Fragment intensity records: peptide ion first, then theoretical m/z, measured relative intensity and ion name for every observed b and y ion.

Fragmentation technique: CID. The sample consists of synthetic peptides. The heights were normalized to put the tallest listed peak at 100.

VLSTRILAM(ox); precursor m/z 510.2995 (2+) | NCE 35
166.05 | 18 [y1]; 213.16 | 26 [b2];
237.09 | 52 [y2]; 279.17 | 1 [b5++];
300.19 | 4 [b3]; 310.18 | 1 [y5++];
350.17 | 10 [y3]; 392.26 | 1 [b7++];
401.24 | 1 [b4]; 404.22 | 7 [y7++];
427.78 | 1 [b8++]; 460.77 | 13 [y8++];
463.26 | 7 [y4]; 557.34 | 8 [b5];
619.36 | 11 [y5]; 670.42 | 14 [b6];
720.41 | 10 [y6]; 783.51 | 91 [b7];
807.44 | 100 [y7]; 854.55 | 40 [b8];
920.52 | 2 [y8]

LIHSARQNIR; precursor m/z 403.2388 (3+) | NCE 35
175.12 | 1 [y1]; 226.14 | 1 [b4++];
227.18 | 4 [b2]; 265.66 | 1 [y4++];
288.20 | 1 [y2]; 339.71 | 1 [b6++];
343.71 | 1 [y5++]; 364.23 | 4 [b3];
379.23 | 3 [y6++]; 402.25 | 1 [y3];
422.74 | 20 [y7++]; 451.27 | 1 [b4];
460.76 | 1 [b8++]; 491.27 | 100 [y8++];
517.30 | 1 [b9++]; 522.30 | 1 [b5];
530.30 | 1 [y4]; 547.81 | 4 [y9++];
678.40 | 1 [b6]; 757.44 | 1 [y6];
844.47 | 1 [y7]; 920.51 | 1 [b8]

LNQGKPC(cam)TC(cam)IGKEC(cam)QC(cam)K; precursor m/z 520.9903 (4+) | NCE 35
147.11 | 1 [y1]; 218.10 | 1 [y3++];
228.13 | 33 [b2]; 271.16 | 1 [b5++];
298.12 | 1 [y4++]; 307.14 | 1 [y2];
319.68 | 1 [b6++]; 341.50 | 1 [y8+++];
356.19 | 11 [b3]; 362.64 | 1 [y5++];
394.84 | 4 [y9+++]; 399.70 | 1 [b7++];
413.21 | 1 [b4]; 426.69 | 1 [y6++];
428.52 | 4 [y10+++]; 435.20 | 1 [y3];
450.22 | 2 [b8++]; 453.23 | 1 [b12+++];
496.24 | 2 [b13+++]; 511.74 | 13 [y8++];
514.22 | 5 [y12+++]; 530.24 | 1 [b9++];
541.31 | 2 [b5]; 549.59 | 1 [b14+++];
556.92 | 6 [y13+++]; 586.78 | 1 [b10++];
591.76 | 15 [y9++]; 592.27 | 15 [b15+++];
595.23 | 2 [y4]; 615.29 | 2 [b11++];
638.36 | 1 [b6]; 642.28 | 14 [y10++];
645.62 | 67 [b16+++]; 656.62 | 100 [y16+++];
679.34 | 2 [b12++]; 722.30 | 4 [y11++];
724.28 | 4 [y5]; 770.82 | 61 [y12++];
798.39 | 1 [b7]; 823.88 | 1 [b14++];
834.87 | 1 [y13++]; 852.37 | 1 [y6];
863.38 | 3 [y14++]; 899.44 | 1 [b8];
909.39 | 1 [y7]; 927.41 | 1 [y15++];
984.43 | 1 [y16++]; 1022.48 | 1 [y8];
1059.47 | 1 [b9]; 1172.56 | 1 [b10];
1182.51 | 1 [y9]; 1229.58 | 1 [b11]

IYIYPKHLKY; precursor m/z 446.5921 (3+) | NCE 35
182.08 | 5 [y1]; 212.13 | 1 [y3++];
277.15 | 24 [b2]; 280.66 | 3 [y4++];
310.18 | 1 [y2]; 389.73 | 6 [b6++];
390.24 | 6 [b3]; 393.24 | 8 [y6++];
423.26 | 2 [y3]; 458.26 | 1 [b7++];
474.77 | 16 [y7++]; 514.80 | 1 [b8++];
531.31 | 100 [y8++]; 553.30 | 1 [b4];
560.32 | 2 [y4]; 578.85 | 4 [b9++];
612.84 | 40 [y9++]; 650.35 | 10 [b5];
688.41 | 1 [y5]; 778.45 | 1 [b6];
785.47 | 11 [y6]; 915.51 | 1 [b7];
948.53 | 1 [y7]; 1028.59 | 1 [b8]

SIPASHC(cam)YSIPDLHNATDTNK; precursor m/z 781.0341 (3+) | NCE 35
239.12 | 1 [y4++]; 261.16 | 4 [y2];
297.16 | 1 [b6++]; 298.18 | 2 [b3];
325.16 | 3 [y6++]; 362.20 | 4 [y3];
369.21 | 2 [b4]; 377.17 | 2 [b7++];
382.18 | 1 [y7++]; 450.71 | 6 [y8++];
456.25 | 8 [b5]; 458.70 | 9 [b8++];
477.23 | 8 [y4]; 502.22 | 6 [b9++];
507.25 | 18 [y9++]; 558.76 | 3 [b10++];
578.28 | 6 [y5]; 593.30 | 8 [b6];
607.29 | 5 [b11++]; 613.29 | 18 [y11++];
649.32 | 12 [y6]; 664.80 | 5 [b12++];
669.84 | 3 [y12++]; 713.35 | 10 [y13++];
721.34 | 5 [b13++]; 753.33 | 18 [b7];
763.36 | 100 [y7]; 789.87 | 3 [b14++];
794.88 | 4 [y14++]; 846.89 | 5 [b15++];
874.90 | 6 [y15++]; 882.41 | 4 [b16++];
900.42 | 5 [y8]; 916.40 | 4 [b8];
932.94 | 4 [b17++]; 986.94 | 6 [y17++];
990.45 | 10 [b18++]; 1003.43 | 4 [b9];
1013.50 | 6 [y9]; 1070.99 | 36 [y19++];
1097.99 | 7 [b20++]; 1116.51 | 10 [b10];
1127.53 | 2 [y20++]; 1128.53 | 10 [y10];
1213.57 | 1 [b11]; 1225.58 | 6 [y11];
1328.59 | 4 [b12]; 1338.66 | 1 [y12];
1441.68 | 1 [b13]

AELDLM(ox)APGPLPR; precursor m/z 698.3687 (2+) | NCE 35
201.09 | 2 [b2]; 272.17 | 26 [y2];
314.17 | 4 [b3]; 354.21 | 1 [y7++];
385.26 | 3 [y3]; 429.20 | 8 [b4];
482.31 | 7 [y4]; 484.27 | 4 [y9++];
539.33 | 10 [y5]; 541.79 | 2 [y10++];
542.28 | 14 [b5]; 598.33 | 44 [y11++];
636.38 | 100 [y6]; 689.32 | 50 [b6];
707.42 | 44 [y7]; 760.35 | 54 [b7];
854.46 | 33 [y8]; 857.41 | 6 [b8];
914.43 | 5 [b9]; 967.54 | 12 [y9];
1011.48 | 1 [b10]; 1082.57 | 14 [y10];
1124.57 | 39 [b11]; 1195.65 | 5 [y11];
1221.62 | 2 [b12]

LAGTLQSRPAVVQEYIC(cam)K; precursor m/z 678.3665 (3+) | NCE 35
242.15 | 1 [b3]; 292.15 | 1 [y4++];
307.14 | 3 [y2]; 343.20 | 3 [b4];
414.24 | 3 [b8++]; 420.23 | 5 [y3];
420.70 | 5 [y6++]; 456.28 | 6 [b5];
470.23 | 5 [y7++]; 498.29 | 4 [b10++];
519.77 | 2 [y8++]; 547.82 | 7 [b11++];
555.29 | 4 [y9++]; 583.29 | 10 [y4];
584.34 | 6 [b6]; 597.35 | 7 [b12++];
603.81 | 10 [y10++]; 661.38 | 21 [b13++];
671.37 | 4 [b7]; 681.86 | 1 [y11++];
712.33 | 11 [y5]; 725.38 | 15 [y12++];
725.90 | 25 [b14++]; 789.41 | 49 [y13++];
807.44 | 7 [b15++]; 827.47 | 6 [b8];
840.39 | 12 [y6]; 845.95 | 36 [y14++];
863.98 | 6 [b16++]; 896.47 | 11 [y15++];
924.99 | 100 [y16++]; 939.46 | 7 [y7];
943.99 | 6 [b17++]; 960.50 | 15 [y17++];
995.56 | 2 [b10]; 1038.53 | 2 [y8];
1094.63 | 3 [b11]; 1109.57 | 2 [y9];
1193.70 | 2 [b12]; 1206.62 | 4 [y10];
1450.80 | 1 [b14]

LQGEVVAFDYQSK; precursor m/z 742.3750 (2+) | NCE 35
234.14 | 3 [y2]; 242.15 | 12 [b2];
299.17 | 3 [b3]; 362.20 | 3 [y3];
394.18 | 1 [y6++]; 428.21 | 10 [b4];
479.24 | 1 [y8++]; 525.27 | 16 [y4];
527.28 | 15 [b5]; 528.77 | 1 [y9++];
593.29 | 1 [y10++]; 626.35 | 25 [b6];
640.29 | 35 [y5]; 685.83 | 6 [y12++];
697.39 | 16 [b7]; 787.36 | 53 [y6];
844.46 | 13 [b8]; 858.40 | 100 [y7];
957.47 | 87 [y8]; 959.48 | 13 [b9];
1056.54 | 39 [y9]; 1122.55 | 4 [b10];
1185.58 | 6 [y10]; 1242.60 | 78 [y11];
1250.61 | 5 [b11]; 1337.64 | 2 [b12];
1370.66 | 1 [y12]

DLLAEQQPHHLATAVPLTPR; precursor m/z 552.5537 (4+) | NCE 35
175.12 | 1 [y1]; 187.11 | 1 [y3++];
229.12 | 1 [b2]; 272.17 | 1 [y2];
292.18 | 59 [y5++]; 342.20 | 1 [b3];
373.22 | 9 [y3]; 377.23 | 1 [y7++];
390.53 | 1 [b10+++]; 392.57 | 1 [y11+++];
413.24 | 1 [b4]; 428.22 | 1 [b11+++];
438.25 | 1 [y12+++]; 463.28 | 1 [y9++];
470.61 | 1 [y13+++]; 486.30 | 6 [y4];
509.26 | 4 [b14+++]; 513.29 | 1 [y14+++];
519.82 | 1 [y10++]; 542.28 | 6 [b5];
542.29 | 6 [b15+++]; 555.98 | 1 [y15+++];
574.64 | 2 [b16+++]; 583.36 | 26 [y5];
585.29 | 2 [b10++]; 588.35 | 1 [y11++];
598.99 | 1 [y16+++]; 612.33 | 2 [b17+++];
622.67 | 5 [y17+++]; 641.83 | 1 [b11++];
646.01 | 1 [b18+++]; 656.88 | 1 [y12++];
660.37 | 6 [y18+++]; 670.34 | 1 [b6];
677.35 | 1 [b12++]; 678.37 | 1 [b19+++];
682.42 | 1 [y6]; 705.40 | 1 [y13++];
727.87 | 1 [b13++]; 753.46 | 1 [y7];
763.39 | 44 [b14++]; 769.43 | 1 [y14++];
812.93 | 100 [b15++]; 833.46 | 1 [y15++];
861.45 | 1 [b16++]; 895.45 | 1 [b8];
917.99 | 1 [b17++]; 925.55 | 1 [y9];
933.50 | 1 [y17++]; 968.52 | 1 [b18++]

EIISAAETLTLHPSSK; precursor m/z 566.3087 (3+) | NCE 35
209.62 | 1 [y4++]; 234.14 | 1 [y2];
243.13 | 3 [b2]; 278.15 | 1 [y5++];
321.18 | 1 [y3]; 334.69 | 1 [y6++];
356.22 | 1 [b3]; 385.21 | 11 [y7++];
418.23 | 4 [y4]; 441.76 | 3 [y8++];
443.25 | 2 [b4]; 492.28 | 8 [y9++];
514.29 | 3 [b5]; 555.29 | 6 [y5];
556.80 | 37 [y10++]; 585.32 | 1 [b6];
592.32 | 77 [y11++]; 627.84 | 26 [y12++];
640.35 | 1 [b12++]; 668.37 | 2 [y6];
671.35 | 100 [y13++]; 688.87 | 3 [b13++];
714.37 | 1 [b7]; 727.90 | 23 [y14++];
732.39 | 1 [b14++]; 769.42 | 2 [y7];
775.91 | 2 [b15++]; 784.44 | 1 [y15++];
815.41 | 1 [b8]; 882.50 | 1 [y8];
928.50 | 1 [b9]; 983.55 | 1 [y9];
1029.55 | 1 [b10]; 1112.59 | 1 [y10];
1279.69 | 1 [b12]

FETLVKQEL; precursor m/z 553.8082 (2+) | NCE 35
259.15 | 3 [y4++]; 261.14 | 4 [y2];
277.12 | 54 [b2]; 308.69 | 1 [y5++];
359.71 | 1 [b6++]; 365.23 | 1 [y6++];
378.17 | 24 [b3]; 389.20 | 9 [y3];
415.75 | 5 [y7++]; 423.74 | 3 [b7++];
480.27 | 11 [y8++]; 488.26 | 65 [b8++];
491.25 | 14 [b4]; 517.30 | 77 [y4];
590.32 | 36 [b5]; 616.37 | 57 [y5];
718.41 | 6 [b6]; 729.45 | 28 [y6];
830.50 | 100 [y7]; 846.47 | 23 [b7];
959.54 | 2 [y8]; 975.51 | 27 [b8]

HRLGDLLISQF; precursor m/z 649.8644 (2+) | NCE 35
290.15 | 1 [b5++]; 294.14 | 24 [y2];
294.17 | 24 [b2]; 381.18 | 20 [y3];
403.24 | 18 [b7++]; 407.25 | 8 [b3];
459.78 | 33 [b8++]; 464.27 | 4 [b4];
494.26 | 30 [y4]; 503.30 | 23 [b9++];
567.32 | 100 [b10++]; 579.30 | 19 [b5];
581.33 | 5 [y10++]; 607.34 | 8 [y5];
692.38 | 12 [b6]; 720.43 | 7 [y6];
805.47 | 37 [b7]; 835.46 | 3 [y7];
892.48 | 11 [y8]; 918.55 | 100 [b8];
1005.56 | 34 [y9]; 1005.58 | 34 [b9];
1133.64 | 10 [b10]; 1161.66 | 2 [y10]

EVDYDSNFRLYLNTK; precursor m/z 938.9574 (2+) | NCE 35
344.15 | 3 [b3]; 362.20 | 8 [y3];
454.27 | 1 [y7++]; 475.29 | 11 [y4];
507.21 | 1 [b4]; 527.81 | 1 [y8++];
584.83 | 1 [y9++]; 620.29 | 4 [b10++];
622.24 | 4 [b5]; 628.34 | 47 [y10++];
638.35 | 10 [y5]; 685.86 | 5 [y11++];
701.82 | 1 [b11++]; 709.27 | 1 [b6];
751.43 | 9 [y6]; 758.36 | 10 [b12++];
767.39 | 100 [y12++]; 823.31 | 2 [b7];
824.90 | 37 [y13++]; 865.90 | 6 [b14++];
874.44 | 22 [y14++]; 907.54 | 17 [y7];
970.38 | 1 [b8]; 1054.60 | 6 [y8];
1126.48 | 9 [b9]; 1168.65 | 5 [y9];
1239.56 | 12 [b10]; 1255.68 | 29 [y10];
1370.71 | 10 [y11]; 1402.63 | 20 [b11];
1515.71 | 22 [b12]; 1533.77 | 3 [y12];
1629.75 | 10 [b13]; 1648.80 | 3 [y13];
1730.80 | 6 [b14]; 1747.86 | 1 [y14]